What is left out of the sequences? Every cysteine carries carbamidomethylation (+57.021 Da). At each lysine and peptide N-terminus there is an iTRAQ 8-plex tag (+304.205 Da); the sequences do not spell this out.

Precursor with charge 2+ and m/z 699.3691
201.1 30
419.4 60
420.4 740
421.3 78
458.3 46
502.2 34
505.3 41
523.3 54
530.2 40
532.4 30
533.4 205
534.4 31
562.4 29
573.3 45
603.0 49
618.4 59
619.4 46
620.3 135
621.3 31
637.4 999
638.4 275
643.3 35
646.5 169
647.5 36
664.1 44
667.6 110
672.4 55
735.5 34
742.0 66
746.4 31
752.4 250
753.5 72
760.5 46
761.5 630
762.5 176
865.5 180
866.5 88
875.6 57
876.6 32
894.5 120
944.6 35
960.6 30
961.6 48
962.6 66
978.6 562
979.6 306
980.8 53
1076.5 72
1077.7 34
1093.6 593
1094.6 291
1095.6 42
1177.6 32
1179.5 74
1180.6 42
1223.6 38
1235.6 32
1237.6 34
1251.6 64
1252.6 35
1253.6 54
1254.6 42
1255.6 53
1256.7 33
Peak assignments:
y4	523.3
y5	637.4
y6	752.4
y7	865.5
y8	978.6
b1	420.4
b2	533.4
b3	646.5
b4	761.5
b5	875.6
b6	962.6
b8	1223.6
y3-NH3	419.4
y5-NH3	620.3
y8-H2O	960.6
y8-NH3	961.6
b6-H2O	944.6
a3	618.4
b1 iso1	421.3
b2 iso1	534.4
y5-NH3 iso1	621.3
y5 iso1	638.4
b3 iso1	647.5
y6 iso1	753.5
b4 iso1	762.5
y7 iso1	866.5
b5 iso1	876.6
y8 iso1	979.6
Proposed peptide: DLIDNSFNR
ID confidence: high
Modifications: only the fixed ones
Formula: C53[13C]7H96N17[15N]O20
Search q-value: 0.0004
Stretches of unproven order: F7-N8

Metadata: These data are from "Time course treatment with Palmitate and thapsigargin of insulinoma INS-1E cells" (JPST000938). The sample was obtained from Rattus rattus. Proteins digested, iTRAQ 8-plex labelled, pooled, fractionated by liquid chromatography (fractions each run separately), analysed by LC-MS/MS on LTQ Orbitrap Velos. Sample details: material: INS-1E insulinoma cells; strain: INS-1E. The proteins were cleaved with trypsin. Instrument: LTQ Orbitrap Velos, CID. Low-resolution MS/MS; allow 0.5 m/z on fragment masses.